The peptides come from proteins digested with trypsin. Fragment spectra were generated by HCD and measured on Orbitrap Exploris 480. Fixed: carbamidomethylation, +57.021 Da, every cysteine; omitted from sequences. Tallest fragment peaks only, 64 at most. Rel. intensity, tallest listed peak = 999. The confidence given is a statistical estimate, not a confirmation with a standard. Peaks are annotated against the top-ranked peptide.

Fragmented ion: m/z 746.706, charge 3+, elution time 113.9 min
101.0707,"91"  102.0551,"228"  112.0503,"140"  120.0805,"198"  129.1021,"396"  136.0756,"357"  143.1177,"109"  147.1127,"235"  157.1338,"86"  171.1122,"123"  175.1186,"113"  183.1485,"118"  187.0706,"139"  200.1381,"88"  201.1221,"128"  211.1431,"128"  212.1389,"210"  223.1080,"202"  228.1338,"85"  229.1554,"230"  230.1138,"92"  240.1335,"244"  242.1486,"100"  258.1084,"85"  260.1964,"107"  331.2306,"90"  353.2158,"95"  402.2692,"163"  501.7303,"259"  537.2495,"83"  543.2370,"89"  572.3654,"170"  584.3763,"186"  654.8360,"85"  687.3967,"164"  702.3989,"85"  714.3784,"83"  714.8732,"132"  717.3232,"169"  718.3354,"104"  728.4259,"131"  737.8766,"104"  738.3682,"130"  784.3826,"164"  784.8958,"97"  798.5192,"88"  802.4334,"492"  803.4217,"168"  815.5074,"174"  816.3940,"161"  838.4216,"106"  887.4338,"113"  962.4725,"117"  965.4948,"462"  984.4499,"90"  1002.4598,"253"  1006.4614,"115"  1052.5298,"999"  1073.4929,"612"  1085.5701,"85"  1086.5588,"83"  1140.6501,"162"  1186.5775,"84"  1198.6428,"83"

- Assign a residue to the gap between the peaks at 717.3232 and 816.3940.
  Observed 99.0708, residue mass 99.0684, matched to valine (V).

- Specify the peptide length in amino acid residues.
  The peptide is 21 residues long.

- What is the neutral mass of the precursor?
  2237.096 Da, obtained as 3 × (m/z − 1.00728).

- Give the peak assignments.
  147.1127,y1 +K
260.1964,y2 +L
331.2306,y3 +A
402.2692,y4 +A
572.3654,y6 +AV
687.3967,y7 +D
802.4334,y8 +D
965.4948,y9 +Y
1052.5298,y10 +S
717.3232,b6
816.3940,b7 +V
887.4338,b8 +A
1002.4598,b9 +D
501.7303,b9²⁺
1073.4929,b10 +A
537.2495,b10²⁺
1186.5775,b11 +I
129.1021,y1-H2O
984.4499,b9-H2O
143.1177,VA-CO internal
171.1122,VA internal
187.0706,AD internal
200.1381,KA internal
201.1221,IS internal
228.1338,QV internal
230.1138,EQ-CO internal
242.1486,AVA internal
258.1084,EQ internal
101.0707,imm Q
102.0551,imm E
136.0756,imm Y

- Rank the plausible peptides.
  1. MKAEEQVADAISYDDAVAALK 0.99

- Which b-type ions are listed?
  b6, b7, b8, b9, b10 and b11.

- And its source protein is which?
  DUF4251 domain-containing protein (DWX27_19360, A0A415A0K7, Bacteroides intestinalis), residues 44 to 64.

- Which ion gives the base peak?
  m/z 1052.5298, ion y10, the last 10 residues (SYDDAVAALK), charge 1+.